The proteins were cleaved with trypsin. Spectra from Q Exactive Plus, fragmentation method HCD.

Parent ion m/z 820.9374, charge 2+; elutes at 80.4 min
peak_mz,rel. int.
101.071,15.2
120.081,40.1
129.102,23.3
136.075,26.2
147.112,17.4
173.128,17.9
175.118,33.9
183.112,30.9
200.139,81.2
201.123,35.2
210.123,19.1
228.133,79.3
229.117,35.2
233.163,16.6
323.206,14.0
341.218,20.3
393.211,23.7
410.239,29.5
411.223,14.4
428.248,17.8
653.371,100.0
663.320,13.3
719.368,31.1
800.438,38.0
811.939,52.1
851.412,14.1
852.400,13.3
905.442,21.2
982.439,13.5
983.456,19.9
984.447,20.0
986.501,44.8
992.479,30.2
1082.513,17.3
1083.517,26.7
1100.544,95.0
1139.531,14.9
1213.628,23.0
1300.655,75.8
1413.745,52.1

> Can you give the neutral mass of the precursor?
1639.860 Da, the result of (m/z minus 1.00728) times 2.

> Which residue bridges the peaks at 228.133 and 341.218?
The gap equals 113.085 and corresponds to leucine or isoleucine (L/I), which has a residue mass of 113.084.

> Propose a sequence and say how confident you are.
QVISINGEFPGPNIR [90%]

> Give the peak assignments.
101.07 is a1, 120.08 is immonium F, 173.13 is int IS-CO, 175.12 is y1, 183.11 is int IS-H2O, 200.14 is a2, 201.12 is int IS, 210.12 is b2-H2O, 228.13 is b2, 323.21 is b3-H2O, 341.22 is b3, 410.24 is b4-H2O, 411.22 is b4-NH3, 428.25 is b4, 653.37 is y6, 800.44 is y7, 811.94 is prec-H2O 2+, 986.50 is y9, 1083.52 is y10-NH3, 1100.54 is y10, 1213.63 is y11, 1300.66 is y12, 1413.75 is y13

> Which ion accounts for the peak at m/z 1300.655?
Peak m/z 1300.655 -> y12: the last 12 residues (SINGEFPGPNIR), charge 1+.

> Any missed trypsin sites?
None were missed.

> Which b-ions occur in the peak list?
b2, b3 and b4.